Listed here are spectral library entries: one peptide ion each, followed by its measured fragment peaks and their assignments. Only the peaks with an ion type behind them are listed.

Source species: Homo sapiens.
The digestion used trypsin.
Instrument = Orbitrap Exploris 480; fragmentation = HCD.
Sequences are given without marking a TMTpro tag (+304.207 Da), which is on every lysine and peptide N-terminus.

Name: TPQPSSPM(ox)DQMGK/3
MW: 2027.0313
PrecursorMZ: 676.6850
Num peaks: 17
226.119 28 int PQ
245.095 19 int PM(ox)
305.214 46 tag ion
360.122 26 int PM(ox)D
378.268 10 a1
406.262 100 b1
451.319 31 y1
488.181 15 int PM(ox)DQ
508.341 85 y2
603.378 21 a3
631.373 88 b3
639.381 34 y3
750.413 8 y4-NH3
815.460 9 b5
882.466 14 y5
884.478 10 b6-H2O
902.491 8 b6
ID confidence: confident, 99%

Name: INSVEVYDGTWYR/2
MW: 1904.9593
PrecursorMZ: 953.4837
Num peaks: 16
112.087 13 R-NH3 immonium
136.076 42 Y immonium
158.093 16 y1-NH3
159.092 21 W immonium
175.119 73 y1
229.119 10 int VE
305.215 57 tag ion
321.157 11 y2-NH3
390.304 26 a1
418.298 49 b1
532.342 12 b2
619.373 11 b3
682.331 100 y5
847.485 10 b5
1059.486 12 y8
1488.672 10 y12
ID confidence: confident, 99%

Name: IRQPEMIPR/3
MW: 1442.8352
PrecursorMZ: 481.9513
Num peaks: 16
112.087 33 R-NH3 immonium
158.093 23 y1-NH3
175.119 100 y1
255.145 55 y2-NH3
272.172 41 y2
305.215 50 tag ion
358.143 14 int PEM
390.304 13 a1
418.299 23 b1
464.781 20 b5(2+)
516.297 31 y4
530.299 11 b6(2+)
557.373 16 b2-NH3
742.392 48 y6
870.450 17 y7
1009.522 12 y8-NH3
ID confidence: confident, 99%